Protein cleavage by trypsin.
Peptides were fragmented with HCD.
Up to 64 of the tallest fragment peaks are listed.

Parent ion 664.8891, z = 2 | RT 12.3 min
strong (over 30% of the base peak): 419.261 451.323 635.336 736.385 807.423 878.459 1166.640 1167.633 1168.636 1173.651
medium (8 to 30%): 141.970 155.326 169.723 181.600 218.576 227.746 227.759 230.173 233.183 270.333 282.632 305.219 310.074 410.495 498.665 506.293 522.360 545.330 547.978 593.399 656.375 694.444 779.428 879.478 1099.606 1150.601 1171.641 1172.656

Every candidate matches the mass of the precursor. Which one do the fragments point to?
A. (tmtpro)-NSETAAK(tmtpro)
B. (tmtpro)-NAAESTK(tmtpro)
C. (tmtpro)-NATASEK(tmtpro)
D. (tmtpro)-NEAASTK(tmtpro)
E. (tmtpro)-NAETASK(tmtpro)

The answer is A. The b and y ions that match come to 10 for A, 3 for B, 3 for C, 3 for D and 3 for E.

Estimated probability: 0.99
Peak annotations:
| m/z | ion |
|---|---|
| 305.22 | cleaved tag |
| 419.26 | b1 |
| 451.32 | y1 |
| 506.29 | b2 |
| 522.36 | y2 |
| 593.40 | y3 |
| 635.34 | b3 |
| 656.38 | precursor-NH3 2+ |
| 694.44 | y4 |
| 736.39 | b4 |
| 779.43 | a5 |
| 807.42 | b5 |
| 878.46 | b6 |